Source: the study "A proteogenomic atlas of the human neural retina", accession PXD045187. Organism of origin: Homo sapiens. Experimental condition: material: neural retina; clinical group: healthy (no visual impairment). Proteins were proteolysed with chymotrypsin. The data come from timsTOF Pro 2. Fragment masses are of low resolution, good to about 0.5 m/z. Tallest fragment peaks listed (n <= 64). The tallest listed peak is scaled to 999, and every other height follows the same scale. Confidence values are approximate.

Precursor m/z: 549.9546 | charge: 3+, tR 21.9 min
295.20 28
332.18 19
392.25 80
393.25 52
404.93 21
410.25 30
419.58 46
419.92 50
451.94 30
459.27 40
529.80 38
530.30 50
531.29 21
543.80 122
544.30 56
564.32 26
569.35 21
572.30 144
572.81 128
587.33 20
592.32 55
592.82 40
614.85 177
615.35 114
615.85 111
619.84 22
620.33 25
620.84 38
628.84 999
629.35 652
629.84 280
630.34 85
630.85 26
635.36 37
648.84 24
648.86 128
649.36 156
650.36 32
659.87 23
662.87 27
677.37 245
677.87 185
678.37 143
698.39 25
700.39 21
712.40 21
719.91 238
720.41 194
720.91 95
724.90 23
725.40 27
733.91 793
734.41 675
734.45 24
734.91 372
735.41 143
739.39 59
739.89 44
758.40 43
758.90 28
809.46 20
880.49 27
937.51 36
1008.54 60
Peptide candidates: {"AVC(cam)KAGAAERELPLY": "99%"}
Modifications: carbamidomethylation on C3; Calculated monoisotopic mass: 1646.8450 Da; Mass error: -1.9 ppm; From protein: Gamma-enolase (ENO2, P09104); Protein positions: 117-131; Precursor neutral mass: 1646.842 Da; Stretches of unproven order: A1-V2, C3-K4, A7-E11
Fragment annotation: y2 295.20 | y3 392.25 | y13++ 739.39 | b4 459.27 | b5 530.30 | b6 587.33 | b11++ 572.30 | b12++ 628.84 | b13++ 677.37 | b14++ 733.91 | b6-H2O 569.35